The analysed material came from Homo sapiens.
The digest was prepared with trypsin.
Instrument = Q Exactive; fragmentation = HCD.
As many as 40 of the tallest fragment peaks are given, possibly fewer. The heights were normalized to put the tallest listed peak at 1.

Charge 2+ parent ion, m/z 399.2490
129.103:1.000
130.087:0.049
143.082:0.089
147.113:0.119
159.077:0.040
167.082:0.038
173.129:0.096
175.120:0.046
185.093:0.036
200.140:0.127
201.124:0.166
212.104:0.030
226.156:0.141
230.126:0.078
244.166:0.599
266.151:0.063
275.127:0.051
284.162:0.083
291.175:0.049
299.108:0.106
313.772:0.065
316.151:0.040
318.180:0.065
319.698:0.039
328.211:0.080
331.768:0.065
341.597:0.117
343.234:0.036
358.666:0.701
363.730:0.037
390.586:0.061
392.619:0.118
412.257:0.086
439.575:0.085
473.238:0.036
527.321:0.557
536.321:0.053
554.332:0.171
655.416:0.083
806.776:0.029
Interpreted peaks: 147.113 = y1, 244.166 = y2, 343.234 = y3, 527.321 = y5, 655.416 = y6, 328.211 = y6 2+, 363.730 = y7 2+, 143.082 = b2, 554.332 = b6, 129.103 = y1-H2O, 130.087 = y1-NH3, 226.156 = y2-H2O, 412.257 = y4-H2O, 319.698 = y6-NH3 2+, 536.321 = b6-H2O, 266.151 = int(PSV-H2O), 284.162 = int(PSV)
Putative IDs: {"AAKPSVPK": "99%"}
Modified residues: none | Mass error: +3.5 ppm | Matched intensity: 59% | Backbone bonds with an ion: 6 of 7 | From protein: Histone H1.10 (H1-10, Q92522) | Location: 200-207 | Taxon: Homo sapiens | Neutral mass: 796.483 Da | Stretches of unproven order: P4-S5